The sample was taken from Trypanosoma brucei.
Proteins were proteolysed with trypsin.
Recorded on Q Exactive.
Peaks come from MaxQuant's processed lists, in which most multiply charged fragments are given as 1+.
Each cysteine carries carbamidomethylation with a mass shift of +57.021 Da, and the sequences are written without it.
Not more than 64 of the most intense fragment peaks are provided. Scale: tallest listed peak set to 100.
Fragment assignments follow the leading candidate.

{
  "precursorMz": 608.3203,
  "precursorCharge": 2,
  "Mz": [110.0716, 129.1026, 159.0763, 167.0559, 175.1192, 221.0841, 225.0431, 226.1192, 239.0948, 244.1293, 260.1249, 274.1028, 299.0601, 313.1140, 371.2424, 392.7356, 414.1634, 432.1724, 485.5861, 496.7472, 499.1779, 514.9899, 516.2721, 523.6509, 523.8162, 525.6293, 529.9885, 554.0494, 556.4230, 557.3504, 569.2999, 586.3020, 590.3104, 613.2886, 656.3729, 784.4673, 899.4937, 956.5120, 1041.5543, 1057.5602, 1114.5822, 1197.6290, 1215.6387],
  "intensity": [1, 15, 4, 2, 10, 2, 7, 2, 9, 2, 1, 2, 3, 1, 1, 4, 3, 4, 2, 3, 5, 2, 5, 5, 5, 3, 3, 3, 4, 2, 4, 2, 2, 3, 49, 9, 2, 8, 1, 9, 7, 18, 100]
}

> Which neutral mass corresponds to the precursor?
It is 1214.626 Da, since (m/z − 1.00728) × 2 gives that value.

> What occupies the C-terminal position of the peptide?
R (arginine).

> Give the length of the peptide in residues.
The peptide is 12 residues long.

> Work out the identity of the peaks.
175.1192 (y1); 371.2424 (y3); 656.3729 (y6); 784.4673 (y7); 392.7356 (y7++); 899.4937 (y8); 956.5120 (y9); 1057.5602 (y10); 1114.5822 (y11); 159.0763 (b2); 260.1249 (b3); 432.1724 (b5); 414.1634 (b5-H2O); 1215.6387 (parent); 274.1028 (TGD internal)

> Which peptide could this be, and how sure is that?
1) TGTGDKPTSPVR (confidence 99%)

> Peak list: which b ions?
b2, b3 and b5.

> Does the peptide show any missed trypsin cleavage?
No.

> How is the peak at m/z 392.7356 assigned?
The peak at m/z 392.7356 belongs to y7++, i.e. the last 7 residues (KPTSPVR), charge 2+.

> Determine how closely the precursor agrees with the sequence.
Calc. m/z 608.3200, error +0.4 ppm.